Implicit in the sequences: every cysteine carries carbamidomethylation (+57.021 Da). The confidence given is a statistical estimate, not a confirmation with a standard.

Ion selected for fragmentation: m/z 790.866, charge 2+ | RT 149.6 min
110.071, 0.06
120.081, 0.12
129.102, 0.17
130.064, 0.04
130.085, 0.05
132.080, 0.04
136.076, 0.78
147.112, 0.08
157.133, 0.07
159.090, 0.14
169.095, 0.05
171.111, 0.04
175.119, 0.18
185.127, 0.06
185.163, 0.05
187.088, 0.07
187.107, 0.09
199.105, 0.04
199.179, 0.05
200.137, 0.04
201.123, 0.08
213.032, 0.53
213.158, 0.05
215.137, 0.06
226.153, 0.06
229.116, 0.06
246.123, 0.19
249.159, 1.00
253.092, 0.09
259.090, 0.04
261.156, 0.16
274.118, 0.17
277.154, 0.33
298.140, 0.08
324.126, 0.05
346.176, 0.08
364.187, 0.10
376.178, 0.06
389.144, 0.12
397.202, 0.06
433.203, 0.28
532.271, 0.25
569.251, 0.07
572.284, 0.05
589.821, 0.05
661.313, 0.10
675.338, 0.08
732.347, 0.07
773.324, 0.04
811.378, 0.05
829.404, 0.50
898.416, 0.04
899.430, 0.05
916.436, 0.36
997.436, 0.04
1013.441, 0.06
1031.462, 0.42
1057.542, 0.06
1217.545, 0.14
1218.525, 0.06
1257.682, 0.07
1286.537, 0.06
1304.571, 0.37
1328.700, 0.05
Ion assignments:
- y1 +K, 147.11
- y3 +GG, 261.16
- y4 +D, 376.18
- y5 +G, 433.20
- y6 +V, 532.27
- y7 +E, 661.31
- y8 +A, 732.35
- y9 +P, 829.40
- y10 +S, 916.44
- y11 +D, 1031.46
- y12 +W, 1217.55
- y13 +S, 1304.57
- b2 +YI, 277.15
- b3 +S, 364.19
- y1-H2O, 129.10
- y1-NH3, 130.09
- y2-NH3, 187.11
- b3-H2O, 346.18
- a2, 249.16
- internal PA, 169.10
- internal IS, 201.12
- internal EV, 229.12
- internal SW-CO, 246.12
- internal SW, 274.12
- internal PAE, 298.14
- internal SWD, 389.14
- internal PAEVGD, 569.25
- imm(Y), 136.08
- imm(W), 159.09
Possible identities:
- YISWDSPAEVGDGGK, confident
Chemical formula: C70H101N17O25 | Calculated monoisotopic mass: 1579.7155 Da | Share of listed intensity explained: 71% | Bond coverage: 12 of 14 | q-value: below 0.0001 | From protein: Thymopoietin b (tmpob, Q503J3) | Neutral mass: 1579.717 Da

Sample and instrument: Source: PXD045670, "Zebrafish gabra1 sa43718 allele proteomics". The sample analysed here came from Danio rerio. Sample conditions: material: whole brain homogenate. The protease here was trypsin. The peptides were measured on Q Exactive.